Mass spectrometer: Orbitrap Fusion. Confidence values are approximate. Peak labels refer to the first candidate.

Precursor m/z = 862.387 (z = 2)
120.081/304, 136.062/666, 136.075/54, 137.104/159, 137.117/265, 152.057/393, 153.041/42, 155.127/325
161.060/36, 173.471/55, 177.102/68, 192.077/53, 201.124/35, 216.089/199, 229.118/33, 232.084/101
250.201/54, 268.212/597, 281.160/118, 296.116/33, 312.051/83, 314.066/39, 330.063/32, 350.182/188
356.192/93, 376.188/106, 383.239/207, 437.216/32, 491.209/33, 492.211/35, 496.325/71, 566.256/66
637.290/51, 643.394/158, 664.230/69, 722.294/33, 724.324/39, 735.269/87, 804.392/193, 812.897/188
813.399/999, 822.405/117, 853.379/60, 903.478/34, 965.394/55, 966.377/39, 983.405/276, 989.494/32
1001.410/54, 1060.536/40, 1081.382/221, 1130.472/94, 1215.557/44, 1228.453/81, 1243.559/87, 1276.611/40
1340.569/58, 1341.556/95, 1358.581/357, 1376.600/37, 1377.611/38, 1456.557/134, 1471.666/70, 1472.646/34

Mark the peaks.
155.127 -> y1 +K[+8.0142] | 268.212 -> y2 +L | 383.239 -> y3 +D | 496.325 -> y4 +L | 643.394 -> y5 +F | 989.494 -> y9 | 1060.536 -> y10 +A | 1276.611 -> y12 +SE | 722.294 -> y13++ +S[+79.9663] | 281.160 -> b2 +R[+10.0083]N | 664.230 -> b5 +S[+79.9663]SE | 735.269 -> b6 +A | 966.377 -> b9 +SSG | 1081.382 -> b10 +D | 1228.453 -> b11 +F | 1341.556 -> b12 +L | 1456.557 -> b13 +D | 137.117 -> y1-H2O | 250.201 -> y2-H2O | 350.182 -> b3-H3PO4 | 437.216 -> b4-H3PO4 | 566.256 -> b5-H3PO4 | 637.290 -> b6-H3PO4 | 724.324 -> b7-H3PO4 | 983.405 -> b10-H3PO4 | 492.211 -> b10-H3PO4++ | 1130.472 -> b11-H3PO4 | 1243.559 -> b12-H3PO4 | 1358.581 -> b13-H3PO4 | 1471.666 -> b14-H3PO4 | 813.399 -> prec-H3PO4++ | 853.379 -> prec-H2O++ | 201.124 -> internal LD-CO | 229.118 -> internal LD | 376.188 -> internal DFL | 491.209 -> internal DFLD | 120.081 -> imm F | 1472.646 -> b14-H3PO4 isotope

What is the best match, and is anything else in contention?
1. R[+10.0083]NS[+79.9663]SEASSGDFLDLK[+8.0142] (0.95)

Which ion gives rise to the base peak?
Assignment for m/z 813.399: prec-H3PO4++, i.e. the whole peptide after loss of phosphoric acid.

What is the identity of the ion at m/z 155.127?
The signal at m/z 155.127 corresponds to y1, namely the last residue (K), charge 1+.

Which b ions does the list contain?
b2, b5, b6, b9, b10, b11, b12 and b13.